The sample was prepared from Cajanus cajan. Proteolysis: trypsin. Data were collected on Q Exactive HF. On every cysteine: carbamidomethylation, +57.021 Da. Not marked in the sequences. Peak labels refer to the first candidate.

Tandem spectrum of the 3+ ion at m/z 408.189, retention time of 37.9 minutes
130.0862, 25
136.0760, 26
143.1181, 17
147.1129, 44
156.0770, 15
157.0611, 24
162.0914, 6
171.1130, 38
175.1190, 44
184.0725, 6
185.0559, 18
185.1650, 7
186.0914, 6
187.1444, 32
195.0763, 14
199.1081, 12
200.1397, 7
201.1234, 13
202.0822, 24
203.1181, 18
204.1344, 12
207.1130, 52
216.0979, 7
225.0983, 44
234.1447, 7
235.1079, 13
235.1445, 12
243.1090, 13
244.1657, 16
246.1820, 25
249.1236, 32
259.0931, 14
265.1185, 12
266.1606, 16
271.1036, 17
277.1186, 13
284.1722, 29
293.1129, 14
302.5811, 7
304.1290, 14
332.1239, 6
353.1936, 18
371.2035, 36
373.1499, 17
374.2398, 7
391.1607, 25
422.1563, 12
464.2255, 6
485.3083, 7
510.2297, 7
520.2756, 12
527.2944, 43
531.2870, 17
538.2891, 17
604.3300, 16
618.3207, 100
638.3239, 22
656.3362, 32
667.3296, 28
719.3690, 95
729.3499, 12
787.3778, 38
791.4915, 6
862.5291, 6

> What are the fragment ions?
m/z 147.1129: y1
m/z 284.1722: y2
m/z 371.2035: y3
m/z 527.2944: y5
m/z 656.3362: y6
m/z 787.3778: y7
m/z 202.0822: b2
m/z 130.0862: y1-NH3
m/z 266.1606: y2-H2O
m/z 353.1936: y3-H2O
m/z 638.3239: y6-H2O
m/z 184.0725: b2-H2O
m/z 185.0559: b2-NH3
m/z 271.1036: b3-H2O

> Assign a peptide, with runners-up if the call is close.
SNSFMEGVSHK - very strong, 99%

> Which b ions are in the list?
b2.

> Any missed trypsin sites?
Zero.

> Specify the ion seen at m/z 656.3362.
The peak at m/z 656.3362 belongs to y6, i.e. the last 6 residues (EGVSHK), charge 1+.

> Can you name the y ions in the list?
y1, y2, y3, y5, y6 and y7.